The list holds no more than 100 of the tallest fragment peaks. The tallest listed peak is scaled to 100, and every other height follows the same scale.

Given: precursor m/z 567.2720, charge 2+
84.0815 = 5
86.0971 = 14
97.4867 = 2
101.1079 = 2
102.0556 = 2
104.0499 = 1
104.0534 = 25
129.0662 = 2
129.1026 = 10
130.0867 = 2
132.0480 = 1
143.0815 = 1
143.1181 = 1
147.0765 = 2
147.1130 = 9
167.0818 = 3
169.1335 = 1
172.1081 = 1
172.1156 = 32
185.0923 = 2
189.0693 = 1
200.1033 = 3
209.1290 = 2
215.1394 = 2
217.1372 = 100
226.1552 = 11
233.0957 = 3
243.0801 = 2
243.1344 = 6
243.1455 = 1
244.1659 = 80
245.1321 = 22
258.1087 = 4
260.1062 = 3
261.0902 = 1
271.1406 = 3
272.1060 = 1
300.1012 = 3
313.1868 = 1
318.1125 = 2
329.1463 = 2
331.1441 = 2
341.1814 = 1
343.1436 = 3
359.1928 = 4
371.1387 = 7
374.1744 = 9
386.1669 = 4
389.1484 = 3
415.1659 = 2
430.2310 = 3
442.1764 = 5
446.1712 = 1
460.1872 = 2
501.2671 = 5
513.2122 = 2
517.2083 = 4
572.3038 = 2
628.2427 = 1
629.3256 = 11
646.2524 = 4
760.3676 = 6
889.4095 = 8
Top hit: MIEMGAAADPK
Probability: 0.99
Mods: none
Elemental formula: C47H80N12O16S2
Matched intensity: 81%
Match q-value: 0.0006
Neutral mass: 1132.529 Da
Ions assigned: 84.0815 [K-NH3 immonium], 86.0971 [L/I immonium], 101.1079 [K immonium], 102.0556 [E immonium], 104.0534 [M immonium], 129.0662 [GA internal], 129.1026 [y1-H2O], 130.0867 [y1-NH3], 143.0815 [AA internal], 147.1130 [y1], 189.0693 [MG internal], 200.1033 [GAA internal], 215.1394 [IE-CO internal], 217.1372 [a2], 226.1552 [y2-H2O], 233.0957 [EM-CO internal], 243.0801 [EM-H2O internal], 243.1344 [IE internal], 244.1659 [y2], 245.1321 [b2], 258.1087 [AAD internal], 260.1062 [MGA internal], 261.0902 [EM internal], 271.1406 [GAAA internal], 300.1012 [EMG-H2O internal], 318.1125 [EMG internal], 329.1463 [AAAD internal], 331.1441 [MGAA internal], 341.1814 [y3-H2O], 359.1928 [y3], 374.1744 [b3], 389.1484 [EMGA internal], 430.2310 [y4], 501.2671 [y5], 572.3038 [y6], 629.3256 [y7], 760.3676 [y8], 889.4095 [y9]

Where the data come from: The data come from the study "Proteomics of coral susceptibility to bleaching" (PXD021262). Coral tissue and skeleton crushed, sonicated in 6 M urea, reduced (TCEP), alkylated (IAA), trypsin digested, C18 desalted with PRTC standard; 90 min 5–35% acetonitrile gradient on 40 cm C18 column, Q Exactive HF, DDA. Recorded for this sample: organism: Montipora capitata; material: coral tissue and skeletal matrix. Peptides were generated by digestion with trypsin. Frag. method: HCD.